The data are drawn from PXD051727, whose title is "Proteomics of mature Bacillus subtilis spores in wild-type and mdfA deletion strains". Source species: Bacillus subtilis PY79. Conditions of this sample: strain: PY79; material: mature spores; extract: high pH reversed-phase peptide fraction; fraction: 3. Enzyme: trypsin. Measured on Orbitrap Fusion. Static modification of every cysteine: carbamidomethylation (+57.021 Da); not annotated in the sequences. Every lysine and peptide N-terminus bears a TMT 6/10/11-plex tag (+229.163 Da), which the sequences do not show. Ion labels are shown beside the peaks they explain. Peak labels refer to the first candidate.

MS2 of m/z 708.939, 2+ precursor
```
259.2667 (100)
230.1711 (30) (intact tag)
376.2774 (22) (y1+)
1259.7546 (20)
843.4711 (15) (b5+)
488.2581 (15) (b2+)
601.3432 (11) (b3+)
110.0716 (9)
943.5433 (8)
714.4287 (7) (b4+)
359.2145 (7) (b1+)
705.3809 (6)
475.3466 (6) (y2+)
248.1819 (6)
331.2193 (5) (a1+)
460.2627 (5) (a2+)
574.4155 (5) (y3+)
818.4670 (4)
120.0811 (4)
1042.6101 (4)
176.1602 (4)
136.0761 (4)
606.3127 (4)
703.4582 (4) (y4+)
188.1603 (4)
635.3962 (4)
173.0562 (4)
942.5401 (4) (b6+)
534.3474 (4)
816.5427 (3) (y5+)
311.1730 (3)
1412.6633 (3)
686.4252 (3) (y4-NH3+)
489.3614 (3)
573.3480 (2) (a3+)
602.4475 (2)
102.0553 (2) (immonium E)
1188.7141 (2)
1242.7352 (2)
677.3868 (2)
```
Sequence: EELLEVVK (99%)
Modifications: only the fixed ones; Monoisotopic mass: 1415.8641 Da; Matched intensity: 42%; Bonds covered: 7 of 7; From protein: Alanine racemase 2 (alr2, P94494); Position in protein: 146-153; Species: Bacillus subtilis